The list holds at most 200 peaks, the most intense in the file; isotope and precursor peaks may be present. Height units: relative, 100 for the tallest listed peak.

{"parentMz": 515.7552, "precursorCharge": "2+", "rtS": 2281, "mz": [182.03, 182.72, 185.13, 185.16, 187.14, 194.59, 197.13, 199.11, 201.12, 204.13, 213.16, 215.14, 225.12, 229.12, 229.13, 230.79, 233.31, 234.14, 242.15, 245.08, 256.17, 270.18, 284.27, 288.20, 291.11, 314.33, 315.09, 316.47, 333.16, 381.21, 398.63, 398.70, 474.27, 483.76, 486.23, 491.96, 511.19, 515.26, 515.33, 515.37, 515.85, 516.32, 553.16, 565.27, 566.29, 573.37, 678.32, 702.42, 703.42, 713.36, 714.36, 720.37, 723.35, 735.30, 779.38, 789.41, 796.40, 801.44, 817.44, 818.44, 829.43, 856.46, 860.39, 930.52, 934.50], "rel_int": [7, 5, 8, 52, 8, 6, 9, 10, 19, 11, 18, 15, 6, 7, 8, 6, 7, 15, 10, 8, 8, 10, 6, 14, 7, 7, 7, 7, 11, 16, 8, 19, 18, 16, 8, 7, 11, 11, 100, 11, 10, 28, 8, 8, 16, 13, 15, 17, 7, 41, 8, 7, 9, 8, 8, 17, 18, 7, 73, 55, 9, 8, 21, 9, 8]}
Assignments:
mz,ion
234.14,y2
381.21,y3
566.29,y5
713.36,y6
860.39,y7
796.40,y7-CH4SO
483.76,precursor-CH4SO++
714.36,y6 13C
Top hit: GLM(ox)FGQFSK (prob. 0.90)
Intensity explained: 15%; Backbone bonds with an ion: 5 of 8; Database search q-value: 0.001; Protein match: Muramoyltetrapeptide carboxypeptidase, putative (CT2236, Q8KAC7); Residues: 238-246; Protein's organism: Chlorobaculum tepidum; Residues the ladder does not order: G1-L2, G5-Q6, S8-K9

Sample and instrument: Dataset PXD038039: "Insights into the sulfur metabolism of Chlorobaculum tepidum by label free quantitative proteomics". In terms of species, the sample is from Chlorobaculum tepidum TLS. Sample conditions: material: extracellular sulfur globules; time: 20 hours post incubation. The digest was prepared with trypsin. Dissociation method: HCD.